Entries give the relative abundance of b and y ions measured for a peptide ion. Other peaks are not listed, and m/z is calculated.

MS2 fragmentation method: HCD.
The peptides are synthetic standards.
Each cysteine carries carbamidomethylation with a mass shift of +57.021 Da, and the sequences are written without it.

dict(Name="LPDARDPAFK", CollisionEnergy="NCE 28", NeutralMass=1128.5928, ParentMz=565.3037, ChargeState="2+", masses=[147.113,211.144,294.181,326.171,365.218,402.722,418.717,460.235,462.271,492.251,508.762,553.309,668.336,804.436,836.426,919.463,983.495,1016.516], heights=[260,80,200,30,20,250,40,90,999,30,799,20,909,60,130,130,150,90], label=["y1","b2","y2","b3","y3","y7++","b8++","y8++","y4","b9++","y9++","b5","b6","y7","b8","y8","b9","y9"])

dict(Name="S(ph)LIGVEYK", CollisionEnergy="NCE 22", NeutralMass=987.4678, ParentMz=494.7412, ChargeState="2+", masses=[147.113,281.090,310.176,354.700,394.174,439.219,538.287,595.309,708.393,821.477,842.370], heights=[90,70,140,220,190,90,70,999,529,50,200], label=["y1","b2","y2","y6++","b3","y3","y4","y5","y6","y7","b7"])

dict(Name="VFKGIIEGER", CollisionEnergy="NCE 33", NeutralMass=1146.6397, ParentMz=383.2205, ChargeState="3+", masses=[175.119,181.095,247.144,304.162,361.183,375.239,432.261,451.259,490.226,545.345,603.310,716.394,773.415], heights=[420,40,60,60,999,50,220,170,999,200,340,90,909], label=["y1","y3++","b2","y2","y3","b3","b4","y8++","y4","b5","y5","y6","y7"])

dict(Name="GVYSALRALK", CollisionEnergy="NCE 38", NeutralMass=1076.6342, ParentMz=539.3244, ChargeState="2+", masses=[147.113,157.097,260.197,320.160,331.234,379.748,461.279,487.335,600.419,671.456,747.415,758.488,921.552], heights=[480,170,40,40,40,90,160,90,200,390,110,999,699], label=["y1","b2","y2","b3","y3","y7++","y8++","y4","y5","y6","b7","y7","y8"])

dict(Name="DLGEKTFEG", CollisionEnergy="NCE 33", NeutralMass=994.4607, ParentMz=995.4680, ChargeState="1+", masses=[205.082,229.118,286.140,352.150,415.182,453.198,543.277,581.293,644.325,710.336,767.357,791.393,880.441,920.436], heights=[40,629,789,90,629,30,240,569,999,80,150,250,100,210], label=["y2","b2","b3","y3","b4","y4","b5","y5","b6","y6","y7","b7","y8","b8"])

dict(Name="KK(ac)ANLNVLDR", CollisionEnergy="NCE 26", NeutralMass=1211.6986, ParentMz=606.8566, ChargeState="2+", masses=[175.119,290.146,299.208,370.245,403.230,484.288,502.298,542.809,597.372,616.341,711.415,729.425,810.483,843.468,914.505,923.567,1038.594,1084.611], heights=[290,60,320,70,90,20,70,320,50,160,20,120,60,280,999,60,200,689], label=["y1","y2","b2","b3","y3","b4","y4","y9++","b5","y5","b6","y6","b7","y7","y8","b8","b9","y9"])

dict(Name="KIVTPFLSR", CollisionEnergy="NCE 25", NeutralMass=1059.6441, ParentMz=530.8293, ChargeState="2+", masses=[175.119,242.186,310.182,341.255,442.302,619.356,720.404,819.472,932.556], heights=[20,150,20,90,90,380,360,999,440], label=["y1","b2","y5++","b3","b4","y5","y6","y7","y8"])